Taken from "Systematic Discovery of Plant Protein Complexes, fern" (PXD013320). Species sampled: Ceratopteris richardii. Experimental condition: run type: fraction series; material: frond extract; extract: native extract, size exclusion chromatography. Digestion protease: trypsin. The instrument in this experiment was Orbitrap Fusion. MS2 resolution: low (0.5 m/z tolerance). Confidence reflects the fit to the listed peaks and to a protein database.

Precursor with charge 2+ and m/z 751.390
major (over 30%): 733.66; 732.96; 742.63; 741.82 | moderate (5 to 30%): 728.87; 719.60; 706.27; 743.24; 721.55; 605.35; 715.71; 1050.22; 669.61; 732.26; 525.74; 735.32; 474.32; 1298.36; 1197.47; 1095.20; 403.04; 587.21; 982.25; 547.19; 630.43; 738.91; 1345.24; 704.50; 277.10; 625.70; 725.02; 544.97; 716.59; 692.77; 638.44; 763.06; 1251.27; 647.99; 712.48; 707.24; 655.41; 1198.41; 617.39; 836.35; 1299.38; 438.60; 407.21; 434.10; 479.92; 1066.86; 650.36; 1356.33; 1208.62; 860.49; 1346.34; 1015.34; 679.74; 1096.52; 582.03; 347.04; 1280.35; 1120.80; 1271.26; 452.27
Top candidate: RHIIGETNEFTGK
ID confidence: 99%
Runners-up: n/a
Elemental formula: C65H104N20O21
Theoretical neutral mass: 1500.7685 Da
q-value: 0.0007
Protein's organism: Ceratopteris richardii
Measured neutral mass: 1500.765 Da
Residues whose order the peaks leave open: G5-E6, T7-E9, G12-K13
Assigned peaks: 706.27 [b6] | 1050.22 [b9] | 525.74 [b9++] | 1298.36 [b11] | 1197.47 [b10] | 1095.20 [y10] | 982.25 [y9] | 1345.24 [y12] | 277.10 [b2-NH3] | 707.24 [b6 isotope] | 1198.41 [b10 isotope] | 1299.38 [b11 isotope] | 407.21 [b3] | 434.10 [y4-H2O] | 1208.62 [y11] | 1346.34 [y12 isotope] | 1280.35 [b11-H2O]